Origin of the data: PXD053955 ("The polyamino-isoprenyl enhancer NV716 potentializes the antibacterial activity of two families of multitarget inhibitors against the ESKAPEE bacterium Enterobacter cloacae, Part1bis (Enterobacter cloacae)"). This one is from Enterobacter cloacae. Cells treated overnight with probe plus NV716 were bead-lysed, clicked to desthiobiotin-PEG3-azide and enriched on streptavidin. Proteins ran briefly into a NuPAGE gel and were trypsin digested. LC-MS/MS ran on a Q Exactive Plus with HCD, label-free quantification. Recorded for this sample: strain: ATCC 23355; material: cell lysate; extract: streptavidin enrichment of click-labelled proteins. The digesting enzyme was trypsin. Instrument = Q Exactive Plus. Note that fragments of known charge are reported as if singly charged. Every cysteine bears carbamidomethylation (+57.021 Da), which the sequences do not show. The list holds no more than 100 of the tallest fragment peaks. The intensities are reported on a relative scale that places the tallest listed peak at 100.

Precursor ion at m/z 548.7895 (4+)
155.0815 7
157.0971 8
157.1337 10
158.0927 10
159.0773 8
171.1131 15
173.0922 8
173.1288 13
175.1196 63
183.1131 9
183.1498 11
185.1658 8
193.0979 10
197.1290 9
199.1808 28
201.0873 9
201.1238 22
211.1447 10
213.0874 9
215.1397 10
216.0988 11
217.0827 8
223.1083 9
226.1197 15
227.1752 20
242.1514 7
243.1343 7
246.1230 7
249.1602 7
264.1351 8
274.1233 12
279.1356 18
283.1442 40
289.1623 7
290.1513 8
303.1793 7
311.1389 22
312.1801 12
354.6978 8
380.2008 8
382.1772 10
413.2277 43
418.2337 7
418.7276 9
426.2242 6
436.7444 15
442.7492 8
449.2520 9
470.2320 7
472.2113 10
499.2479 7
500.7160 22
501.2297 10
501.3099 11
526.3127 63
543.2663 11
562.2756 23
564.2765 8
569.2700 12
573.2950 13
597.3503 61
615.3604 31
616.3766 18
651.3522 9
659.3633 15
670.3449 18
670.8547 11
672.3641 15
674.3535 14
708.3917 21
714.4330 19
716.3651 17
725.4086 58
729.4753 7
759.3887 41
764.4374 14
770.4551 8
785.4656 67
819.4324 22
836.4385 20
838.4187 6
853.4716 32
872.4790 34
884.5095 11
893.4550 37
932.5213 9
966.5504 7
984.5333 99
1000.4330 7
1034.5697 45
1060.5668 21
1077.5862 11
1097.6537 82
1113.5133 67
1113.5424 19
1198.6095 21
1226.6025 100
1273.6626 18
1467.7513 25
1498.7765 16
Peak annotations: 175.1196 y1 | 312.1801 y2 | 413.2277 y3 | 526.3127 y4 | 597.3503 y5 | 725.4086 y6 | 853.4716 y7 | 966.5504 y8 | 171.1131 b2 | 1113.5133 b9 | 1226.6025 b10 | 670.3449 b11^2 | 1467.7513 b12 | 158.0927 y1-NH3 | 708.3917 y6-NH3 | 354.6978 y6-NH3^2 | 836.4385 y7-NH3 | 418.2337 y7-H2O^2 | 418.7276 y7-NH3^2 | 564.2765 b5-H2O | 1198.6095 a10
Suggested sequence: LGYTFHHQELLQQALTHR
Conf.: secure, 99%
Formula: C99H150N30O27 | Calculated mass: 2191.1287 Da | Error: +0.1 ppm | Share of listed intensity explained: 34% | Source protein: Ribonuclease 3 (rnc, A0A6S5JP44) | Species: Enterobacter cloacae | Order not fixed by the main ion series: L1-G2, Y3-E9